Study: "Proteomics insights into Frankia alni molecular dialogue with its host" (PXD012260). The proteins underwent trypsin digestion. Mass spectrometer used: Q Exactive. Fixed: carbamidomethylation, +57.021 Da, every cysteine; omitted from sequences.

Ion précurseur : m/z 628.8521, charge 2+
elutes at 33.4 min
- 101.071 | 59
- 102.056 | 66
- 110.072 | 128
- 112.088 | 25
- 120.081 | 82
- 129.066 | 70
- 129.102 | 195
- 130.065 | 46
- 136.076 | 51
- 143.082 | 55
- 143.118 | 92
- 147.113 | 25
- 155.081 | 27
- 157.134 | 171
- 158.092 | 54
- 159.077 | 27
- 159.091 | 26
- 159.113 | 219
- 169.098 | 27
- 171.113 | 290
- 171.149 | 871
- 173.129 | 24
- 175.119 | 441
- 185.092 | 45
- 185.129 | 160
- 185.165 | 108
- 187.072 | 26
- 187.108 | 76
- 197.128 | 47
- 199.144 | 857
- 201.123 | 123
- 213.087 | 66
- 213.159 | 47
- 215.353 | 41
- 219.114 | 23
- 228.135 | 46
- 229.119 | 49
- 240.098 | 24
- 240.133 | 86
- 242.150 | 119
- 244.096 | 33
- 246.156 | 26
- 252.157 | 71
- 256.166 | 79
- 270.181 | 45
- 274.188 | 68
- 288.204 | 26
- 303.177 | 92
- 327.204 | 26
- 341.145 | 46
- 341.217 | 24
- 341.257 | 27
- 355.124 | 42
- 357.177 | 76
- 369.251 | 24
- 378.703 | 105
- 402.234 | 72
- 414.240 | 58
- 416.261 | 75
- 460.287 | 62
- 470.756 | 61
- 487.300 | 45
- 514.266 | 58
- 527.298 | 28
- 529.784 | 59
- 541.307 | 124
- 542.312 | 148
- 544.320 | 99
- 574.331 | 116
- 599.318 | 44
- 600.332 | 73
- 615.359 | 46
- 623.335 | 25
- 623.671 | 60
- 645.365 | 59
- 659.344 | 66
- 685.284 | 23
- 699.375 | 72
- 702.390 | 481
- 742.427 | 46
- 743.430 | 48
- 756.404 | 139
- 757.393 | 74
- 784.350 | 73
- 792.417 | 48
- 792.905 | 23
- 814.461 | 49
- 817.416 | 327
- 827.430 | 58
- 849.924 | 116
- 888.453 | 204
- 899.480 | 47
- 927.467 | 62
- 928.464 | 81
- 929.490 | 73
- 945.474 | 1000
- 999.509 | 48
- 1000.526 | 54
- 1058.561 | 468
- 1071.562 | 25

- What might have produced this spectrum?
  VVIGADGANSVVR 0.99

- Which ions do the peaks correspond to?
  175.119 y1, 274.188 y2, 460.287 y4, 574.331 y5, 645.365 y6, 702.390 y7, 817.416 y8, 888.453 y9, 945.474 y10, 1058.561 y11, 529.784 y11^2+, 199.144 b2, 369.251 b4, 158.092 y1-17, 927.467 y10-18, 171.149 a2, 341.257 a4, 101.071 internal GA-28, 129.066 internal GA, 143.118 internal IG-28, 159.077 internal AD-28, 159.113 internal SV-28, 169.098 internal SV-18, 171.113 internal IG, 185.165 internal VI-28, 187.072 internal AD, 187.108 internal SV, 213.159 internal VI, 242.150 internal IGA, 270.181 internal VIG, 341.217 internal VIGA, 357.177 internal IGAD, 112.088 imm R-17

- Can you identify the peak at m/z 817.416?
  That's y8 at m/z 817.416, in other words the last 8 residues (DGANSVVR), charge 1+.

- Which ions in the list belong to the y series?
  y1, y2, y4, y5, y6, y7, y8, y9, y10 and y11.